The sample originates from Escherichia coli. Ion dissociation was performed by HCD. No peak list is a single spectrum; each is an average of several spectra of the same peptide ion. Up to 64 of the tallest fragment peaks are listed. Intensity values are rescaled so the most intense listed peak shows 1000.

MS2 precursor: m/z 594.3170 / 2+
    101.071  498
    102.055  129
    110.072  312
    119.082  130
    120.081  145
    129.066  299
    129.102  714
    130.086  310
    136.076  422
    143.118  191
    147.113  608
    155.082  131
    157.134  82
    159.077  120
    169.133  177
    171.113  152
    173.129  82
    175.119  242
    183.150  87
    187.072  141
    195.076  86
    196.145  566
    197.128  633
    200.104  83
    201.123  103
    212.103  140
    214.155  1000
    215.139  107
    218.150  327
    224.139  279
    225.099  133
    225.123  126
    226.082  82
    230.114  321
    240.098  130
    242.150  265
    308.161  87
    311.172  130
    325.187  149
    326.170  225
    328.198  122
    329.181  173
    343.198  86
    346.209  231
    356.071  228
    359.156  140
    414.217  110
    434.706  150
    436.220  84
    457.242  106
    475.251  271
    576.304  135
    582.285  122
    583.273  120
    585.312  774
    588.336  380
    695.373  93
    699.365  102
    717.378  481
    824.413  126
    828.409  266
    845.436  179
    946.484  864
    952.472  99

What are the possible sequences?
  QITQELEQAK, confident

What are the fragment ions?
a1 101.071, Imm-E 102.055, y1-H2O 129.102, y1-NH3 130.086, y1 147.113, int. IT-H2O 197.128, int. QA 200.104, y2-NH3 201.123, int. TQ-H2O 212.103, a2 214.155, int. IT 215.139, y2 218.150, b2-H2O 224.139, b2-NH3 225.123, int. TQ 230.114, b2 242.150, b3-H2O 325.187, b3-NH3 326.170, y3-H2O 328.198, y3-NH3 329.181, b3 343.198, y3 346.209, int. TQE 359.156, y7-H2O 2+ 414.217, y4-H2O 457.242, y4 475.251, b5-H2O 582.285, b5-NH3 583.273, p-H2O 2+ 585.312, y5 588.336, b6-H2O 695.373, y6-H2O 699.365, y6 717.378, b7-H2O 824.413, y7-NH3 828.409, y7 845.436, y8 946.484, b8-H2O 952.472

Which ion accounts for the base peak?
The peak at m/z 214.155 is assigned to a2, which represents the first 2 residues (QI), charge 1+, minus CO.

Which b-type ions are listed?
b2 and b3.

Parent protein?
Miniconductance mechanosensitive channel MscM (mscM, P39285), residues 27 to 36.

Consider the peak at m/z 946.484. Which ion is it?
The peak at m/z 946.484 is the ion y8, which here means the last 8 residues (TQELEQAK), charge 1+.